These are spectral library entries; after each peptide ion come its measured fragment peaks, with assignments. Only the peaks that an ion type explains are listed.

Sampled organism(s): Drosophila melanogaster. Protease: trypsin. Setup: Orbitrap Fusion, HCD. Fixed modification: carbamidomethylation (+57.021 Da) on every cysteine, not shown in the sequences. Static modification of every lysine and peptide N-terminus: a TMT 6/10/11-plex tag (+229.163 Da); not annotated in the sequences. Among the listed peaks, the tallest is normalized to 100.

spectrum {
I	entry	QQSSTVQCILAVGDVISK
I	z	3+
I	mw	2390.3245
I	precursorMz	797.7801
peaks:
133.043 / 33 = imm(C(cam))
223.155 / 18 = y2-H2O^2
230.170 / 46 = whole tag
272.123 / 12 = internal VGD
358.229 / 10 = b1
376.275 / 58 = y1
463.308 / 96 = y2
576.392 / 61 = y3
660.351 / 29 = b4
675.457 / 37 = y4
743.389 / 24 = b5-H2O
761.398 / 61 = b5
790.484 / 23 = y5
847.509 / 90 = y6
860.468 / 100 = b6
946.576 / 23 = y7
988.523 / 71 = b7
1017.611 / 13 = y8
1130.695 / 11 = y9
1148.554 / 42 = b8
}
Confidence: 99%

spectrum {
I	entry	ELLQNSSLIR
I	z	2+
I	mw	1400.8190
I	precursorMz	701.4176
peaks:
158.092 / 7 = y1-NH3
175.119 / 50 = y1
230.170 / 100 = whole tag
271.175 / 8 = y2-NH3
331.217 / 13 = a1
345.196 / 7 = y6^2
359.212 / 38 = b1
444.301 / 7 = a2
472.298 / 24 = b2
585.380 / 26 = b3
672.366 / 7 = y6-NH3
689.389 / 7 = y6
713.439 / 26 = b4
817.449 / 9 = y7
827.481 / 9 = b5
914.511 / 7 = b6
930.536 / 16 = y8
983.536 / 12 = b7-H2O
1001.546 / 16 = b7
1043.622 / 21 = y9
}
Confidence: 99%